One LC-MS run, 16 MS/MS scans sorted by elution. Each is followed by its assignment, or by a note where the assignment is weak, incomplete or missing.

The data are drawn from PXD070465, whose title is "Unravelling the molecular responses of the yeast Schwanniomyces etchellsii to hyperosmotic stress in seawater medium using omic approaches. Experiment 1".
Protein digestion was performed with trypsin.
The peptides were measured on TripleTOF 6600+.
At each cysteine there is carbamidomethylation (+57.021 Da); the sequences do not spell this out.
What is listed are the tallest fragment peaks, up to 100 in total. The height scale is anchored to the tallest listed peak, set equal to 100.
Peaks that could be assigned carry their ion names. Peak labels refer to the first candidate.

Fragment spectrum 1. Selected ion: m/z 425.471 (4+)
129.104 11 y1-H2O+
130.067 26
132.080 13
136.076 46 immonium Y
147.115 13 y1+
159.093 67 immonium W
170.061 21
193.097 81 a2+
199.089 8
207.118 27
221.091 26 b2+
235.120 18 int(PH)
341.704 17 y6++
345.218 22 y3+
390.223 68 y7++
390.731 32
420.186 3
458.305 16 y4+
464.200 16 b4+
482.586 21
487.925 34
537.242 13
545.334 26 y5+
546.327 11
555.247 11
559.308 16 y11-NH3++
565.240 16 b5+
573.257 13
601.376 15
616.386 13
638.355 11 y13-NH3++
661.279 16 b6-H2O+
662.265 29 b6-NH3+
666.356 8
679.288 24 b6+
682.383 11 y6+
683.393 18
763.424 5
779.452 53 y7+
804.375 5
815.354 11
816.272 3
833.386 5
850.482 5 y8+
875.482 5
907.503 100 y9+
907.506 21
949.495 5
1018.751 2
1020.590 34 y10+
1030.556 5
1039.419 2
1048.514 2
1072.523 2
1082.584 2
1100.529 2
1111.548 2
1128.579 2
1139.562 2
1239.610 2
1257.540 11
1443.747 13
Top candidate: GYWGTNLGAPHSLPTK [confident]
Mods: none
Residues whose order the peaks leave open: G1-Y2, W3-G4, P14-T15

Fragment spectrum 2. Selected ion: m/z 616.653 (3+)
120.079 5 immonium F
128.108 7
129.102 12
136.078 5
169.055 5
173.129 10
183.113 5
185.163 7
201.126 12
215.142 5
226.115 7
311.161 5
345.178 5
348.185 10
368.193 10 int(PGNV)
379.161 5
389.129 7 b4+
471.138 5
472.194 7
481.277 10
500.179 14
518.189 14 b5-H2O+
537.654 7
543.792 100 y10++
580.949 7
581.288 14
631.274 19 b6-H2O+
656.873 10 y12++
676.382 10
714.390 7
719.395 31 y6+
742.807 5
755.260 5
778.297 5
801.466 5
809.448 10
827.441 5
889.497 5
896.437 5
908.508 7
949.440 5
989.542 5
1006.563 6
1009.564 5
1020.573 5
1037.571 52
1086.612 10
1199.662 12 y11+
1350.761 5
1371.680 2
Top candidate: EGDSFLLPGNVPHNPVR [probable]
Mods: none
Residues whose order the peaks leave open: E1-S4, P8-V11, P12-R17

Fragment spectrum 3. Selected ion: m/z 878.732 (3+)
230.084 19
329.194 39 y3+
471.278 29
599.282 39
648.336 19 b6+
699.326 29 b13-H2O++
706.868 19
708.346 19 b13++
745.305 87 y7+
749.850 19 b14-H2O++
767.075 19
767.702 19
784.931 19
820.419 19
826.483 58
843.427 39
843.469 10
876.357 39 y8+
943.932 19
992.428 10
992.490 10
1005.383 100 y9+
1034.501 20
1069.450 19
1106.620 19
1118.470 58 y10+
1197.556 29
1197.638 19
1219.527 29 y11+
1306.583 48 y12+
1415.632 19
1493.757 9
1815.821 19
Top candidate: AVKHPDADSLYMSTIEMGDEDGPR [probable]
Mods: none
Residues whose order the peaks leave open: A1-D6, A7-M12, G18-D21, G22-R24

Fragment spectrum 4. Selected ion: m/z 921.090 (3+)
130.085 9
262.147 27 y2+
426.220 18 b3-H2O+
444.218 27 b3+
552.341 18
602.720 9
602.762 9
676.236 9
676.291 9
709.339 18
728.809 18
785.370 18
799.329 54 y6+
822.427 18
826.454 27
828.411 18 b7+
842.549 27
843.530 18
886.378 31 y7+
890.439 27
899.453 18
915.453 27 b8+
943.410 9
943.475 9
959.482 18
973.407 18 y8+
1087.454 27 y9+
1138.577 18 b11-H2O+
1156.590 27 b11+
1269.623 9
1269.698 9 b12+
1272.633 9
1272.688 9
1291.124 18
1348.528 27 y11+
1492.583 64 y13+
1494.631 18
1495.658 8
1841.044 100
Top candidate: EKWPSTVSAGLIGSCTNSSYQDMSR [probable]
Mods: only the fixed ones
Residues whose order the peaks leave open: E1-W3, P4-V7, A9-L11, G13-S14, C15-T16, Y20-M23, S24-R25

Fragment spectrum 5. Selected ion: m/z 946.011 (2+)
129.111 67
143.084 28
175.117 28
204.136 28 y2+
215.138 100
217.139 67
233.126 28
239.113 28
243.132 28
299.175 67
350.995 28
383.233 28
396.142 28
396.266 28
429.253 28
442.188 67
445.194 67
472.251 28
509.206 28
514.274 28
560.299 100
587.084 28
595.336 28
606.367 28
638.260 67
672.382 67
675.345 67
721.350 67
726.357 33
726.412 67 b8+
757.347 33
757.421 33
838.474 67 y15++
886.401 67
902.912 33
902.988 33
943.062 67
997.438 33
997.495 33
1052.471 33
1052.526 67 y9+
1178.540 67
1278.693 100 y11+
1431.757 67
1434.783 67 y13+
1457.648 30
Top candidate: SGAQIGVILGKEEYLEGK [probable]
Mods: none
Residues whose order the peaks leave open: S1-A3, Q4-I5, G6-V7, G10-E16, G17-K18

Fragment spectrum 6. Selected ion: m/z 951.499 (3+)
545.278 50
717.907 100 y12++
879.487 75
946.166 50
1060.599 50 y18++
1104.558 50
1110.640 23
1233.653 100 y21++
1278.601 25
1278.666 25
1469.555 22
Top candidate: SEGLSCVVITDKEYPVRPAYTLINK [possible]

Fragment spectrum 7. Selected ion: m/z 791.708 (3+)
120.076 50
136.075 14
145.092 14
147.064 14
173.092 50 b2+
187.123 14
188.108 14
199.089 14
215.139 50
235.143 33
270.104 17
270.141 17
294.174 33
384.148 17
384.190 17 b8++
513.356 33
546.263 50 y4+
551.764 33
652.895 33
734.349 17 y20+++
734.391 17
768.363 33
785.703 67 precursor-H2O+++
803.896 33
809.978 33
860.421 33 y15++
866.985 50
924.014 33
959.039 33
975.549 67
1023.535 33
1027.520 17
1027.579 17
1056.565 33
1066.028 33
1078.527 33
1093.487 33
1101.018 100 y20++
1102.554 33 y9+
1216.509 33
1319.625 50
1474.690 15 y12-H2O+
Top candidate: ATAGDTHLGGQDFDTNLLDHFK [possible]

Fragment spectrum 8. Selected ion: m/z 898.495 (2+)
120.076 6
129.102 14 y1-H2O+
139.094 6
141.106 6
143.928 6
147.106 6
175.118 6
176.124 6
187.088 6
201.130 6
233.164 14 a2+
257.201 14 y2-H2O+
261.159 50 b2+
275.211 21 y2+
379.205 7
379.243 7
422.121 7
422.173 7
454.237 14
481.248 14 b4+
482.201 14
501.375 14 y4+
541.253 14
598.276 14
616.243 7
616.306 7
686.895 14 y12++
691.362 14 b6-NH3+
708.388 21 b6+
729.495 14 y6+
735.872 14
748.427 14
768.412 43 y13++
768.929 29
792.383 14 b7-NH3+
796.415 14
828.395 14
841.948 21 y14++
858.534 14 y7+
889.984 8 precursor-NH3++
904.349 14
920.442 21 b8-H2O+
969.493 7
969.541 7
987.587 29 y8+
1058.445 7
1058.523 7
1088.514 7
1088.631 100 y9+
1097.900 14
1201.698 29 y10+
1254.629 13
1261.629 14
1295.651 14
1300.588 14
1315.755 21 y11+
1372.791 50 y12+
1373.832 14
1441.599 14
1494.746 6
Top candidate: LFYGNLTEEDILIKK [confident]
Mods: none
Residues whose order the peaks leave open: D10-I11

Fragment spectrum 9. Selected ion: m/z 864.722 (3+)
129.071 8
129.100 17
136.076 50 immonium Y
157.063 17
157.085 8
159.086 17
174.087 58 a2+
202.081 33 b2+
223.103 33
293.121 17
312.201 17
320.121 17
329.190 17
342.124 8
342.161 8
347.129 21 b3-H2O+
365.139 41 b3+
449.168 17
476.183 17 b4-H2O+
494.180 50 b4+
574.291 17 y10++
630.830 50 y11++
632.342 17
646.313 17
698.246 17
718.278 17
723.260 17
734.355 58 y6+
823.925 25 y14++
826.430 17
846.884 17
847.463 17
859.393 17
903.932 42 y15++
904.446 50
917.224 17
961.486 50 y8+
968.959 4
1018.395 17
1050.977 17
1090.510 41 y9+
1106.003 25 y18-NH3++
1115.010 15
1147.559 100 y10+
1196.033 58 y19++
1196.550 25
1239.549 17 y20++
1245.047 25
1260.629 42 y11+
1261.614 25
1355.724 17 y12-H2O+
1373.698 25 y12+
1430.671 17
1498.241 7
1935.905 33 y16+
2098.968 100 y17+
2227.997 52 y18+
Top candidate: NSYEYECSWLLGENIGMKNER [confident]
Mods: only the fixed ones
Residues whose order the peaks leave open: S8-W9, N14-I15, G16-R21

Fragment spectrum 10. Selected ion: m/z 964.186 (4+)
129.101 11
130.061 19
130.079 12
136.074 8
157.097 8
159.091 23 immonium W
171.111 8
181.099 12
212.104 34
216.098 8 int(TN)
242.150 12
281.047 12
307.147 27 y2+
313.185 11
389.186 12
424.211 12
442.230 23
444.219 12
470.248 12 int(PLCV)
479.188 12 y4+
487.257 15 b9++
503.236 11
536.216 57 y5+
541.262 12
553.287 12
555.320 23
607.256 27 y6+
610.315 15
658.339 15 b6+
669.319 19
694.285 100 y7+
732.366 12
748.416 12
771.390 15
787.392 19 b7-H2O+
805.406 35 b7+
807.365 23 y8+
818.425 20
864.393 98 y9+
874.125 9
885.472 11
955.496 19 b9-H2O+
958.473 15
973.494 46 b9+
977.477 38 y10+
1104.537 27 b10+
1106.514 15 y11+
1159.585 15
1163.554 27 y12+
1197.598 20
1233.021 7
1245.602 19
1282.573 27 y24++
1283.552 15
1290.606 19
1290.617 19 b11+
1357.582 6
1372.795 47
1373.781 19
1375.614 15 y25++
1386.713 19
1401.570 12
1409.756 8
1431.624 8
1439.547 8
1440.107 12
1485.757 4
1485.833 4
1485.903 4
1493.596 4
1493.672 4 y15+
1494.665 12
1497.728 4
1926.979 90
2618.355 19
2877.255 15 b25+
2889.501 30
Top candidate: ADEKITFPAMWTNTCCSHPLCVAGELGISAGGDCK [probable]
Mods: only the fixed ones
Residues whose order the peaks leave open: A1-T6, P8-A9, T12-L20, C21-A23, G32-D33, C34-K35

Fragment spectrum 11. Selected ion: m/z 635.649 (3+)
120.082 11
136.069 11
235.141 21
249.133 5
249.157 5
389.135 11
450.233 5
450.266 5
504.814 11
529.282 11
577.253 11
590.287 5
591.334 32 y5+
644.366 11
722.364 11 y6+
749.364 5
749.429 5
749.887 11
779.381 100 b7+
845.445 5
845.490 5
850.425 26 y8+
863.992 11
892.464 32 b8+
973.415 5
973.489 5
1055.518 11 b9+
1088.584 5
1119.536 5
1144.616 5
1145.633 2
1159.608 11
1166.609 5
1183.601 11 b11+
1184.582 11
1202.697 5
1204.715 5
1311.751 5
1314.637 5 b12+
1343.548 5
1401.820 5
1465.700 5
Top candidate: GLHLNEDIYAGMTAMLR [probable]
Mods: none
Residues whose order the peaks leave open: G1-D7, A10-G11, T13-R17

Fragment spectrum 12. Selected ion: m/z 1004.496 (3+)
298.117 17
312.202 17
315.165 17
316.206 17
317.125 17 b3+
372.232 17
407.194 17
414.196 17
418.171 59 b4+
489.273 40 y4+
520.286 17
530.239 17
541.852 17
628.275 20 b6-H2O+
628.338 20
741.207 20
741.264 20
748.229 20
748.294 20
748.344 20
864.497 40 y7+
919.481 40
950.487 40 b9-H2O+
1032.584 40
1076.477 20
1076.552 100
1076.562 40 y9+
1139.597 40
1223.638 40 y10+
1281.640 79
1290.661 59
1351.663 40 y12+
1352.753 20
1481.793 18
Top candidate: CVGTDIPKPITSFDEAGFPDYVLNEVK [probable]
Mods: only the fixed ones
Residues whose order the peaks leave open: C1-G3, D5-E15, A16-G17, P19-D20, Y21-L23, N24-K27

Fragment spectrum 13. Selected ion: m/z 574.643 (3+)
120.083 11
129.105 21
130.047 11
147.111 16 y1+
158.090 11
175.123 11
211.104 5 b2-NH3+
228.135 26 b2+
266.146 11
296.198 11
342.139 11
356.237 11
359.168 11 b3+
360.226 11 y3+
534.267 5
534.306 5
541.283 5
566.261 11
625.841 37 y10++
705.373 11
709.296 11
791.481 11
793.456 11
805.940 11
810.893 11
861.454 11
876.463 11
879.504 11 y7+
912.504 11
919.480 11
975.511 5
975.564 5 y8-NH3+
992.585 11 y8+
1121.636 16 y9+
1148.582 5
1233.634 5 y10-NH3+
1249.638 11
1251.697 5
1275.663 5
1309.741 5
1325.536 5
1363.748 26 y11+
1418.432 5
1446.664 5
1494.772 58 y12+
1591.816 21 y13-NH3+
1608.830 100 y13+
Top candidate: INMIEELEKVYNVK [confident]
Mods: none
Residues whose order the peaks leave open: E8-Y11, N12-V13

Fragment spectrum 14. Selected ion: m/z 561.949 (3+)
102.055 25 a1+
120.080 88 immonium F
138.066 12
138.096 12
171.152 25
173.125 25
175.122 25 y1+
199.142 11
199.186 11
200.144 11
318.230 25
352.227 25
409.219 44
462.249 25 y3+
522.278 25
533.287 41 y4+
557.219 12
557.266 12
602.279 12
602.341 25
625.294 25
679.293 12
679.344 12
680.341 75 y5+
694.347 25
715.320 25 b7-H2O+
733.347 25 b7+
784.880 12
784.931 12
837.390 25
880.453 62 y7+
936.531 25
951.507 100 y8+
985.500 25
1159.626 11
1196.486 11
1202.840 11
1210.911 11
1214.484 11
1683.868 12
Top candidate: ETSTNSIASIFAWTR [probable]
Mods: none
Residues whose order the peaks leave open: E1-I7, S9-I10, W13-T14

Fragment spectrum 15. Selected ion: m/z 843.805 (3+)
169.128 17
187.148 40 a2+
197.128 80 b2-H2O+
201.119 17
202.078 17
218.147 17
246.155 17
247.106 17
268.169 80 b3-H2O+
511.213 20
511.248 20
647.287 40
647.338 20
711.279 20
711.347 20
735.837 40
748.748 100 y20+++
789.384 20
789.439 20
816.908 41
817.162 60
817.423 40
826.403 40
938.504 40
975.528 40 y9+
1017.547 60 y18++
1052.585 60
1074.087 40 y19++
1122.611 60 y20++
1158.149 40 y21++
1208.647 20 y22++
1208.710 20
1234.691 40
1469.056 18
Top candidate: ITAPLAVYDELRVLPMETVLASK [probable]
Mods: none
Residues whose order the peaks leave open: A6-L14, P15-K23

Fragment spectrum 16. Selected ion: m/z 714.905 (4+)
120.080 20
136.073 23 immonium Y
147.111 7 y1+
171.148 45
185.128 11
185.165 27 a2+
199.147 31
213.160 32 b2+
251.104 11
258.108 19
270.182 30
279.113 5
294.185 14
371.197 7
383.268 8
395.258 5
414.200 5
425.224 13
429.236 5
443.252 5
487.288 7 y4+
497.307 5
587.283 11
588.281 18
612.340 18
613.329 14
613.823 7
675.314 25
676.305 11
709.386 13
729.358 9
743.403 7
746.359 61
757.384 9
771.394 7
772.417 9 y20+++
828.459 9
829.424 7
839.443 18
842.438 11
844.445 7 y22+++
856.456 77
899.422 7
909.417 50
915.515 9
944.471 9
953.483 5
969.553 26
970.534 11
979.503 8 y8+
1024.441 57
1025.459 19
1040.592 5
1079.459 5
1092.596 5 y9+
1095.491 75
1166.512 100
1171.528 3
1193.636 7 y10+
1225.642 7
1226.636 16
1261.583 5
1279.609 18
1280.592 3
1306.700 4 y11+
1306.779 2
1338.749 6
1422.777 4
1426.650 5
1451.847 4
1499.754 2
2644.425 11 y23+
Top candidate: IVLTDLRDETPLAILTIESIYKPDK [probable]
Mods: none
Residues whose order the peaks leave open: I1-V2, T4-D5, L6-I14, E18-Y21, K22-D24